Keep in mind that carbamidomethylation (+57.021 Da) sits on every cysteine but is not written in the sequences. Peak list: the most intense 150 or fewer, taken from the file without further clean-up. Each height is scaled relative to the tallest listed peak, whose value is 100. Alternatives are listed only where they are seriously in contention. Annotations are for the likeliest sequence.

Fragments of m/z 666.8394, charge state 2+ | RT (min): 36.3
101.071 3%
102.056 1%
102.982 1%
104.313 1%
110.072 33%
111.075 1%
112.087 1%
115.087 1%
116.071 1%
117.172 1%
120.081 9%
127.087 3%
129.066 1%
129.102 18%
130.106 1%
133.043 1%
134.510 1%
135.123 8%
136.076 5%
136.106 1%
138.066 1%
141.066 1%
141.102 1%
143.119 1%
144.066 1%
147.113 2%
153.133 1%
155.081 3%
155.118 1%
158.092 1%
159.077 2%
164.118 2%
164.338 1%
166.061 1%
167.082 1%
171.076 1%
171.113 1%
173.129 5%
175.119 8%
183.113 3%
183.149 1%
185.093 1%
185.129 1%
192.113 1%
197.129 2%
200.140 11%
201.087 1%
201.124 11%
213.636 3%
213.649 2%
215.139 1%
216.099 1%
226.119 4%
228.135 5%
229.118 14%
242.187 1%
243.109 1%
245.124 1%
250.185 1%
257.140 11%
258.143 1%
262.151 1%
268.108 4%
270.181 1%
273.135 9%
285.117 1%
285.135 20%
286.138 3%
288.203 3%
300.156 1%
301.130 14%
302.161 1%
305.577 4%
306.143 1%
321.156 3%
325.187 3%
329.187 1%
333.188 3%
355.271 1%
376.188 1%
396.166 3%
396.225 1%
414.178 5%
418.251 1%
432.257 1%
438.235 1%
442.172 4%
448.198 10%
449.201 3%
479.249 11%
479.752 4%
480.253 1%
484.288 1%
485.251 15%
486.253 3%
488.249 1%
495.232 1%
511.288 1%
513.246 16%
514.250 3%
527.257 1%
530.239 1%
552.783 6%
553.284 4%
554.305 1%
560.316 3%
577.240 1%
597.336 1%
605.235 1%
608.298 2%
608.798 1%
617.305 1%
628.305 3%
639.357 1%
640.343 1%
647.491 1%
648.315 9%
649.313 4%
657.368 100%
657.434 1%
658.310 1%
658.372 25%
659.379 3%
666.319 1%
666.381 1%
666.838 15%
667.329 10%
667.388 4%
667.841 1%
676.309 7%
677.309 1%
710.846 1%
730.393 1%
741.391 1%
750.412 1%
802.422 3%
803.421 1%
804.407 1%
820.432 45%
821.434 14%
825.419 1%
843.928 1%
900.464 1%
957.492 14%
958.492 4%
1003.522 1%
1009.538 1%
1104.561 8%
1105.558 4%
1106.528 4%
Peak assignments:
y1+ +R	175.119
y2+ +S	262.151
y3+ +A	333.188
y4+ +V	432.257
y5+ +Q	560.316
y6+ +P	657.368
y6++	329.187
y7+ +Y	820.432
y8+ +H	957.492
y8++	479.249
y9+ +F	1104.561
y9++	552.783
y10++ +E	617.305
b2+ +VE	229.118
b3+ +F	376.188
b4+ +H	513.246
b5+ +Y	676.309
y1-NH3+	158.092
y2-NH3+	245.124
y6-H2O+	639.357
y6-NH3+	640.343
y7-H2O+	802.422
y10-H2O++	608.298
b4-H2O+	495.232
b9-H2O++	527.257
a2+	201.124
a4+	485.251
a5+	648.315
precursor++	666.838
internal-AS-H2O	141.066
internal-VA-CO	143.119
internal-AS	159.077
internal-VA	171.113
internal-QV-CO	200.140
internal-PQ	226.119
internal-QV	228.135
internal-FH-CO	257.140
internal-VAS	258.143
internal-HY-CO	273.135
internal-FH	285.135
internal-HY	301.130
internal-PQV	325.187
internal-EFH-H2O	396.166
internal-PQVA	396.225
internal-EFH	414.178
internal-FHY	448.198
internal-YPQV	488.249
internal-EFHY	577.240
imm. Q	101.071
imm. E	102.056
imm. H	110.072
imm. R-NH3	112.087
imm. F	120.081
imm. Y	136.076
imm. H isotope	111.075
internal-FH isotope	286.138
internal-FHY isotope	449.201
y8++ isotope	479.752
y8++ 2nd isotope	480.253
a4+ isotope	486.253
b4+ isotope	514.250
y9++ isotope	553.284
y10-H2O++ isotope	608.798
a5+ isotope	649.313
y6+ isotope	658.372
y6+ 2nd isotope	659.379
b5+ isotope	677.309
y7-H2O+ isotope	803.421
y7+ isotope	821.434
y8+ isotope	958.492
y9+ isotope	1105.558
Rank 1: VEFHYPQVASR - confident
Mods: none
Precursor error: +1.5 ppm
Explained intensity: 80%
Bonds covered: 10 of 10
Organism: Mus musculus
Residues whose order the peaks leave open: none

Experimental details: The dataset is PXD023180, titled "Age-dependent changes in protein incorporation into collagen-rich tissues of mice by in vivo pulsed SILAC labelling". The origin of the sample is Mus musculus. Sample conditions: treatment: pulsed SILAC heavy lysine diet. The peptides come from proteins digested with trypsin. For these spectra the fragmentation method was HCD.